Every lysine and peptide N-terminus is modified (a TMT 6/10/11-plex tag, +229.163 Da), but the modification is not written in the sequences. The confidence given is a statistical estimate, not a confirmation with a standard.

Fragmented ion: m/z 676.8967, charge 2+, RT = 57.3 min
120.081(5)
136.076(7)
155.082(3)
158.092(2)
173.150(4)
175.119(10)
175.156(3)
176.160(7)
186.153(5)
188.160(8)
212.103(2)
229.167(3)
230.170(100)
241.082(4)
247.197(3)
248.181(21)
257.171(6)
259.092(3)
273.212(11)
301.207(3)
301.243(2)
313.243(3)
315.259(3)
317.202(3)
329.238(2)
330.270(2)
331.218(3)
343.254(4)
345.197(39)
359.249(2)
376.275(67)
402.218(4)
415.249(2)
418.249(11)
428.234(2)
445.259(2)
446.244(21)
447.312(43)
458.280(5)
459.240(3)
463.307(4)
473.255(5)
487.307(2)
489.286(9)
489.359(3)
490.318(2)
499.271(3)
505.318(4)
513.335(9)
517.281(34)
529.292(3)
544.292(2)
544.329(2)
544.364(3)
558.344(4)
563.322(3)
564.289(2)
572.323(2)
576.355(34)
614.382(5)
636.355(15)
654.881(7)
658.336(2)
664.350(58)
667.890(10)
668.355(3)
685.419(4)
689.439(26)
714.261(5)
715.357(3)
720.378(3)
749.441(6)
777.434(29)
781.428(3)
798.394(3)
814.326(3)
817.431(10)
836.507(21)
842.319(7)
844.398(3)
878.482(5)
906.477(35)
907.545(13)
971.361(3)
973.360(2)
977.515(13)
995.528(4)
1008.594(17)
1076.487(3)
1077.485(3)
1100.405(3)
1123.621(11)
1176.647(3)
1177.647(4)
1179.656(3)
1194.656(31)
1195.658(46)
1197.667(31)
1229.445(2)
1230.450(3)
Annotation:
230.170 cleaved tag
376.275 y1+
664.350 b4+
447.312 y2+
345.197 b1+
906.477 b6+
517.281 b3+
576.355 y3+
777.434 b5+
689.439 y4+
446.244 b2+
836.507 y5+
1008.594 y7+
636.355 a4+
907.545 y6+
977.515 b7+
418.249 a2+
667.890 precursor-H2O++
489.286 a3+
749.441 a5+
120.081 immonium F
878.482 a6+
558.344 y3-H2O+
317.202 a1+
499.271 b3-H2O+
428.234 b2-H2O+
359.249 y1-NH3+
Putative peptide: DTAFIEAK
How sure: 0.99
Other candidates: -
Mods: only the fixed ones
Chemical formula: C56[13C]8H103N11[15N]2O18
Theoretical neutral mass: 1351.7753 Da
Explained intensity: 61%
Backbone bonds with an ion: 7 of 7
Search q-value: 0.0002
Protein match: Protein bark beetle (bark, M9NDE3)
Position in protein: 1760-1767
Neutral mass: 1351.779 Da

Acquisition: In terms of species, the sample is from Drosophila melanogaster. Recorded for this sample: run type: fraction series; strain: w1118; material: thorax (skeletal muscle), male; mixed conditions: age 1 week and 8 weeks; fraction: 12. The protease here was trypsin. Precursors were fragmented using HCD; instrument: Orbitrap Fusion.